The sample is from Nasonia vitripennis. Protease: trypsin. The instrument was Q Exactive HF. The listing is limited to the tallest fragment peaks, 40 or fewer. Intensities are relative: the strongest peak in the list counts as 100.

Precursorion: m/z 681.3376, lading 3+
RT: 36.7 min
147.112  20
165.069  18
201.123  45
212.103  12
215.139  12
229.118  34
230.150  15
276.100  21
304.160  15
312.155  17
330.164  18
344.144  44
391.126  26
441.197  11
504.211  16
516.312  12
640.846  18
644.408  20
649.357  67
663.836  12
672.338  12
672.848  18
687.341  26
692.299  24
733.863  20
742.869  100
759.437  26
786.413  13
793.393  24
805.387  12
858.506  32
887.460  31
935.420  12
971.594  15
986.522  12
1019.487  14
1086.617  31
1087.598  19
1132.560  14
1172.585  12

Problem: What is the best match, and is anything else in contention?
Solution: VEDLTPGGTGEVTVSTHTNK
How sure: very high, 99%

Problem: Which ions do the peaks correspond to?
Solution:
147.112 y(1)
201.123 a(2)
212.103 int PGG
215.139 int LT
229.118 b(2)
312.155 int DLT-H2O
330.164 int DLT
344.144 b(3)
687.341 y(6)
733.863 y(15)-H2O++
742.869 y(15)++
786.413 y(7)
793.393 y(16)++
887.460 y(8)
986.522 y(9)
1172.585 y(11)
Another precursor seems to contribute: M[+15.9949]QDLVDKLQQK, charge 2, m/z 681.36; its peaks: b(2) 276.100, b(3) 391.126, b(4) 504.211, y(4) 516.312, y(5) 644.408, y(6) 759.437, y(7) 858.506, y(9) 1086.617